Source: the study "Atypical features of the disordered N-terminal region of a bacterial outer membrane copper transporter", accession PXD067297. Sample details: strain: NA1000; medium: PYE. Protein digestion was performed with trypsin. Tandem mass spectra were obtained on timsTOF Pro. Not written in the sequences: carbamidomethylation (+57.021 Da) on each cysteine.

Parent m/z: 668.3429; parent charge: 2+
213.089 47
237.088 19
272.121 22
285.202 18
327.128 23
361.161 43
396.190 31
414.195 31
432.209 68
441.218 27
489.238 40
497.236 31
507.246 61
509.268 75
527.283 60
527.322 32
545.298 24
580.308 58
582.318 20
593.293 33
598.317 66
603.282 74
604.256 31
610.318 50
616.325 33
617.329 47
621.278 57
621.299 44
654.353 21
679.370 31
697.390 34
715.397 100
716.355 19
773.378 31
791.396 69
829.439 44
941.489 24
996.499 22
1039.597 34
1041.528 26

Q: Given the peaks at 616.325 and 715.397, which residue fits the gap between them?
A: The interval measures 99.072 and matches valine (V), residue mass 99.068.

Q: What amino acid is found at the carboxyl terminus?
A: The residue is tyrosine (Y).

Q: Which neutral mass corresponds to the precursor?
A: The m/z less the proton mass (1.00728), all multiplied by 2, is 1334.671 Da.

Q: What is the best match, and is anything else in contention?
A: STTAALAVNPDLY
Conf.: high, 99%

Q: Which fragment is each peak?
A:
715.397	b8+
603.282	y5-H2O+
791.396	y7+
432.209	b5+
598.317	b7-H2O+
507.246	y4+
527.283	b6-H2O+
621.278	y5+
213.089	internal-PD
829.439	b9+
489.238	y4-H2O+
697.390	b8-H2O+
616.325	b7+
414.195	b5-H2O+
773.378	y7-H2O+
604.256	y5-NH3+
1041.528	b11+
545.298	b6+
327.128	internal-NPD
272.121	b3-H2O+

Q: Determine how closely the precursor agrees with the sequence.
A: The error is -0.4 ppm, given a calculated m/z of 668.3432.

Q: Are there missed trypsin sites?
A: No missed cleavages.

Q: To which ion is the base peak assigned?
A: At m/z 715.397 the ion is b8+, which denotes the first 8 residues (STTAALAV), charge 1+.

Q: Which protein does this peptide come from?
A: Cytochrome bd-type quinol oxidase, subunit 2 cydB (cydB, A0A0H3C6L1), residues 371 to 383.